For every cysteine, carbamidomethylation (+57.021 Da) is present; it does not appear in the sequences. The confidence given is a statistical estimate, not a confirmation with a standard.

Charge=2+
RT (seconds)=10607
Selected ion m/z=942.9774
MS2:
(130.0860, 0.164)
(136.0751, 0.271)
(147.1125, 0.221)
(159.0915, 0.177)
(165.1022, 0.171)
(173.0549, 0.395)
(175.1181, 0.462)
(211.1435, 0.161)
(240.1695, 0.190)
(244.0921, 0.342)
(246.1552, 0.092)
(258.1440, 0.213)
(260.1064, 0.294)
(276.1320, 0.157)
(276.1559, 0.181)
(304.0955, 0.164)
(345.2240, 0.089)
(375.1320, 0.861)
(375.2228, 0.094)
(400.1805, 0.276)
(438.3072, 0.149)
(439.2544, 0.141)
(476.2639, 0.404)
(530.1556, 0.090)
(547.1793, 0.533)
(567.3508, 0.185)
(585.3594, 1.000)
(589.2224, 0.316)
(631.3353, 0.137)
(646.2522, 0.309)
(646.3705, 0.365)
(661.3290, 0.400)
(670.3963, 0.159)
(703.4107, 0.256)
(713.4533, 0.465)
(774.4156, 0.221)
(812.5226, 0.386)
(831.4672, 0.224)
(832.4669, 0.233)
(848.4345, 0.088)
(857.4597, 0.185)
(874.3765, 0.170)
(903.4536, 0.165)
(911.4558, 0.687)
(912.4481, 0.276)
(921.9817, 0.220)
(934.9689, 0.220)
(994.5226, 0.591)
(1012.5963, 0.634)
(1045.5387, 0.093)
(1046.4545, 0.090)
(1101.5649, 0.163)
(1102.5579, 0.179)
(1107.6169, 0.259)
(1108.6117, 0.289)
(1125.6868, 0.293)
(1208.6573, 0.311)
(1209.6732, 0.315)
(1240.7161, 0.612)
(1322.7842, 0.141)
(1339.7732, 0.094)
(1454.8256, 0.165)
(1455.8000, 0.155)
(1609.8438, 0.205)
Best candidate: (ac)-EMQDVDLAEVKPLVEK
Match confidence: secure
Modified residues: acetylation on the N-terminus | Calculated monoisotopic mass: 1883.9550 Da | Intensity explained: 35% | Protein: Protein NDRG1 (NDRG1, Q92597) | Residues: 4-19 | Taxon: Homo sapiens | Precursor neutral mass: 1883.940 Da | Residues whose order the peaks leave open: M2-Q3, A8-E9, P12-L13
Fragment assignments: y1-NH3 at 130.09, y1 at 147.11, y2-H2O at 258.14, y2 at 276.16, internal MQD at 375.13, y3 at 375.22, internal VKPL at 438.31, internal PLVE at 439.25, y5-H2O at 567.35, y5 at 585.36, y12++ at 670.40, y6 at 713.45, y7 at 812.52, y15++ at 857.46, y9 at 1012.60, y10 at 1125.69, y11 at 1240.72, y12 at 1339.77, y13 at 1454.83

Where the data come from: Source species: Homo sapiens. Conditions of this sample: material: glioblastoma cell line cells. Ion dissociation was performed by HCD.